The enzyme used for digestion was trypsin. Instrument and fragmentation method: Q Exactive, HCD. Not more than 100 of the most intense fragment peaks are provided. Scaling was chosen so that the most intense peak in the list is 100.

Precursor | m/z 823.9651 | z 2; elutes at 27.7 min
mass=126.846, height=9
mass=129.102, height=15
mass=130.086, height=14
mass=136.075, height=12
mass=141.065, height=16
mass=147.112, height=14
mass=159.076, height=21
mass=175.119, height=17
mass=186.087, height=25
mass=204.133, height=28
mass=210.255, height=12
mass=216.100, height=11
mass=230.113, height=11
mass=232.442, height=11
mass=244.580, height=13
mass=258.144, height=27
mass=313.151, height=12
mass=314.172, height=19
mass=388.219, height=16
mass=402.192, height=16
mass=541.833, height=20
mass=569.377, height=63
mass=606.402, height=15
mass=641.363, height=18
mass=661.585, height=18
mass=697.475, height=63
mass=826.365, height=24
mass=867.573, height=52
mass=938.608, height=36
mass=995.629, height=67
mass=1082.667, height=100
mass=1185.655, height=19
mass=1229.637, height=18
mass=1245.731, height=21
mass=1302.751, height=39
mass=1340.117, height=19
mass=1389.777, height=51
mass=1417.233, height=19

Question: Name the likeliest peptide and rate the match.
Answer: SAVSGYSGAAVKPIALR, probability 99%

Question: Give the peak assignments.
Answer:
* 175.119 = y1
* 569.377 = y5
* 697.475 = y6
* 867.573 = y8
* 938.608 = y9
* 995.629 = y10
* 1082.667 = y11
* 541.833 = y11 2+
* 1245.731 = y12
* 1302.751 = y13
* 1389.777 = y14
* 159.076 = b2
* 258.144 = b3
* 402.192 = b5
* 141.065 = b2-H2O
* 136.075 = imm(Y)

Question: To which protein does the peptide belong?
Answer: Dihydroorotate dehydrogenase B (NAD(+)), catalytic subunit (HMP0721_0281, E6ME48, Pseudoramibacter alactolyticus), residues 225 to 241.

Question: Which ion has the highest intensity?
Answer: It is y11 at m/z 1082.667: the last 11 residues (SGAAVKPIALR), charge 1+.